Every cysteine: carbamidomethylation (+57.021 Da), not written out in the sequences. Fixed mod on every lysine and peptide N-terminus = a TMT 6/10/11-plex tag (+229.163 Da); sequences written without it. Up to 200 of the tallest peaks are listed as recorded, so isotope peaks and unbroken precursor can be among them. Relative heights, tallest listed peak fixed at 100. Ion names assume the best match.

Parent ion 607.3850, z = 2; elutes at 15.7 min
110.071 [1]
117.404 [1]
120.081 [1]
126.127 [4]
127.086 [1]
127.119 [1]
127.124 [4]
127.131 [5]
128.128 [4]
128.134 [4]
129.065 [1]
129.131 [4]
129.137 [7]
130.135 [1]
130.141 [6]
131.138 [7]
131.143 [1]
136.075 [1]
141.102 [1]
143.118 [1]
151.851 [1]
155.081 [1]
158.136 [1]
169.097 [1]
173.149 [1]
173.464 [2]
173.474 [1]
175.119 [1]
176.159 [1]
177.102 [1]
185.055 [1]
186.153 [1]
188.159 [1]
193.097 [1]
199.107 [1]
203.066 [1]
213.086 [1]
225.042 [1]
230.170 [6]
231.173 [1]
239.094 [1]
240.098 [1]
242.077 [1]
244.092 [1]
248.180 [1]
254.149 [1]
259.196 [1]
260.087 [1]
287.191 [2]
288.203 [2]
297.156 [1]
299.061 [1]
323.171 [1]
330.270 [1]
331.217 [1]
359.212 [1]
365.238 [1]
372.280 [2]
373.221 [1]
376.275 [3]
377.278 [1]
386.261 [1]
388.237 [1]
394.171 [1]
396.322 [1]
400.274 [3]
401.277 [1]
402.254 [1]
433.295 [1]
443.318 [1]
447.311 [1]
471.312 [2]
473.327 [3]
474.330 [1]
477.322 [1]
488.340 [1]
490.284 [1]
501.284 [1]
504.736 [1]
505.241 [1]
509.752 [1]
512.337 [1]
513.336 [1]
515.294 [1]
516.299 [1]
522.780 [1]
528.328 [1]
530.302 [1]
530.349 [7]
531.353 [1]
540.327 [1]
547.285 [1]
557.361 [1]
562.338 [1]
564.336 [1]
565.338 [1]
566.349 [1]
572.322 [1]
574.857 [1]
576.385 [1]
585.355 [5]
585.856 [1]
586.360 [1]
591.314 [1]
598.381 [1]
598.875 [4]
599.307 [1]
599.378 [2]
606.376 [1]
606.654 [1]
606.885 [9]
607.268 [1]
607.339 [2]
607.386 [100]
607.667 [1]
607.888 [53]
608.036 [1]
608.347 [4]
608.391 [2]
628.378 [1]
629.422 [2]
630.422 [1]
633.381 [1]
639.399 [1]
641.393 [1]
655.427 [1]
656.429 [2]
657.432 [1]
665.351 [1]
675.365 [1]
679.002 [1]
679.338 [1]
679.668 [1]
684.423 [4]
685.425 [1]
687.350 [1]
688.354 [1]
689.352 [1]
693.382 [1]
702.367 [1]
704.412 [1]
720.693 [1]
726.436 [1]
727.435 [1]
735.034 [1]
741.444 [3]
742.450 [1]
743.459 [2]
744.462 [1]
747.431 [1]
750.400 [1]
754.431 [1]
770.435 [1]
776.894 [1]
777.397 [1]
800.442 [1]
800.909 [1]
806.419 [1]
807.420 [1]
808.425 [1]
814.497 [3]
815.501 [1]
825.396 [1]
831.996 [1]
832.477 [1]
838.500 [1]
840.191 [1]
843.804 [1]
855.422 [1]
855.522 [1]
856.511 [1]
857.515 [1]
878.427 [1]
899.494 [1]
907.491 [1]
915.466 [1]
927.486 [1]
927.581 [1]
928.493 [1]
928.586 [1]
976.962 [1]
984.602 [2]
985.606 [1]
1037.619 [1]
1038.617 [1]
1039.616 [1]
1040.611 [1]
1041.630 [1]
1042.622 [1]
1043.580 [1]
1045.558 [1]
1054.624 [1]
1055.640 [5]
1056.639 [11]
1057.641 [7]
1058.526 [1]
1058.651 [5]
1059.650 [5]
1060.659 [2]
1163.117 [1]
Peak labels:
- y1 +K, 376.275
- y2 +P, 473.327
- y3 +G, 530.349
- y4 +V, 629.422
- y5 +N, 743.459
- y6 +A, 814.497
- y7 +L, 927.581
- b1 +G, 287.191
- b2 +L, 400.274
- b3 +A, 471.312
- b4 +N, 585.355
- b5 +V, 684.423
- b6 +G, 741.444
- b7 +P, 838.500
- y3-H2O, 512.337
- y5-NH3, 726.436
- a1, 259.196
- a2, 372.280
- a3, 443.318
- a4, 557.361
- a5, 656.429
- parent-H2O++, 598.381
- parent-NH3++, 598.875
- parent++, 607.386
- internal GP-CO, 127.086
- internal GP, 155.081
- internal VGP, 254.149
- cleaved tag, 230.170
- reporter, 126.127
- reporter, 127.119
- reporter, 127.124
- reporter, 127.131
- reporter, 128.128
- reporter, 128.134
- reporter, 129.131
- reporter, 129.137
- reporter, 130.135
- reporter, 130.141
- reporter, 131.138
- reporter, 131.143
- cleaved tag isotope, 231.173
- y1 isotope, 377.278
- b2 isotope, 401.277
- y2 isotope, 474.330
- y3 isotope, 531.353
- b4 isotope, 586.360
- parent-NH3++ isotope, 599.378
- parent++ isotope, 607.888
- parent++ 2nd isotope, 608.391
- y4 isotope, 630.422
- a5 isotope, 657.432
- b5 isotope, 685.425
- y5-NH3 isotope, 727.435
- b6 isotope, 742.450
- y5 isotope, 744.462
- y6 isotope, 815.501
- y7 isotope, 928.586
Peptide call: GLANVGPK, probability 0.99
Molecular formula: C49[13C]8H98N12[15N]2O14
Calculated mass: 1212.7596 Da
Precursor mass error: -3.4 ppm
Bond coverage: 7 of 7
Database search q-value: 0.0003
Measured neutral mass: 1212.755 Da
Residues the ladder does not order: none

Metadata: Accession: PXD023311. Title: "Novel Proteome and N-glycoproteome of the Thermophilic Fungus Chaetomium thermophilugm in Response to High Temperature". Derived from Thermochaetoides thermophila. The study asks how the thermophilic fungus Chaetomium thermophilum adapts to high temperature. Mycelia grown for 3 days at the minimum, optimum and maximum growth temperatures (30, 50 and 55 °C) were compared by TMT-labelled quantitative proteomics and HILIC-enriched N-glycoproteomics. Sample conditions: strain: CGMCC 3.17990; material: mycelium; medium: CCM medium; time: 3 days growth; temperature: 30, 50 and 55 °C mixed in one TMT set; fraction: 1. The protease used was trypsin. Instrument: Q Exactive Plus, HCD.